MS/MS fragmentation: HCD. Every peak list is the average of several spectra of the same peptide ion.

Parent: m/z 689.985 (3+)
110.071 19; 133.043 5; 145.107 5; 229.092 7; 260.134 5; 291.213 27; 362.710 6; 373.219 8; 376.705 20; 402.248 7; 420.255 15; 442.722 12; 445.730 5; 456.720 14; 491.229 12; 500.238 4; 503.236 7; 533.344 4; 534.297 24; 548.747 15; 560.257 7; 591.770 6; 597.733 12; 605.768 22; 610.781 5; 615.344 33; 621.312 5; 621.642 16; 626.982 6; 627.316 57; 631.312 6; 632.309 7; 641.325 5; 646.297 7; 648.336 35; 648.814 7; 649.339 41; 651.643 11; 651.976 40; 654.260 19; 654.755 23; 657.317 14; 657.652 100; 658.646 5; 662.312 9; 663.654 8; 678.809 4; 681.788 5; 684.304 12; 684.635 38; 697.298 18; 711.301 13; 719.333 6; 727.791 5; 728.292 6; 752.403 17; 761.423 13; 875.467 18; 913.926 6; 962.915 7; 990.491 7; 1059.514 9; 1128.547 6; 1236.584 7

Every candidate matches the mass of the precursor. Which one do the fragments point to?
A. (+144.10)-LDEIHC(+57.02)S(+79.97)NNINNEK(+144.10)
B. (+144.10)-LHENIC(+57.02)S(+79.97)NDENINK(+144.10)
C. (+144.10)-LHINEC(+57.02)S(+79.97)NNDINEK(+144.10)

A fits best. Matched b and y ions stand at 12 for A, 4 for B and 5 for C.

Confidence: 99%
Peaks accounted for: 291.213 y1 | 420.255 y2 | 534.297 y3 | 648.336 y4 | 761.423 y5 | 875.467 y6 | 373.219 b2 | 615.344 b4 | 752.403 b5 | 376.705 b5(2+) | 456.720 b6(2+) | 654.260 b9(2+) | 402.248 y2-18 | 631.312 y4-17 | 491.229 b7-98(2+) | 657.317 p-98(3+) | 684.304 p-17(3+) | 110.071 Imm-H | 133.043 Imm-C(cam) | 145.107 tag ion | 654.755 b9(2+) 13C